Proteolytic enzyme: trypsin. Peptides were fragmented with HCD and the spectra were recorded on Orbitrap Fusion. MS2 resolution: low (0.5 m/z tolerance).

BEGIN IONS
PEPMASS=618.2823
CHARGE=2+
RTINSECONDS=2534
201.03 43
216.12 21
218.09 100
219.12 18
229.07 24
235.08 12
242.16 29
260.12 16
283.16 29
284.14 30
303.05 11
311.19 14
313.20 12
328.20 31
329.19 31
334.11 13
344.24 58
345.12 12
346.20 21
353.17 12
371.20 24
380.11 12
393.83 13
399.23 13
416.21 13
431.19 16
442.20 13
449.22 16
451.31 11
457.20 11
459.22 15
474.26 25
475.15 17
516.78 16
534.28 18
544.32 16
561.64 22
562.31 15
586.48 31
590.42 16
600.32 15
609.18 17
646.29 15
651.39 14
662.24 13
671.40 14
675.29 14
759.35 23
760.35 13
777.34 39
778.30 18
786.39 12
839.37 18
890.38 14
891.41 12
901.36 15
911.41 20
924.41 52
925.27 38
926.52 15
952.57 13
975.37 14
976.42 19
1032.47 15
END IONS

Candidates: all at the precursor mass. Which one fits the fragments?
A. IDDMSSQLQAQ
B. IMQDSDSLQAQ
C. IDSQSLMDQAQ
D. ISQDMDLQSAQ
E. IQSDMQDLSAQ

A
The counts of b and y ions that match are 9 for A, 5 for B, 4 for C, 3 for D and 3 for E.

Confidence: confident, 99%
Peak assignments:
201.03 → a2
218.09 → y2
229.07 → b2
328.20 → y3-H2O
329.19 → y3-NH3
344.24 → b3
346.20 → y3
457.20 → b4-H2O
459.22 → y4
544.32 → b5-H2O
562.31 → b5
609.18 → precursor-H2O²⁺
759.35 → b7-H2O
777.34 → b7
778.30 → b7 isotope
890.38 → b8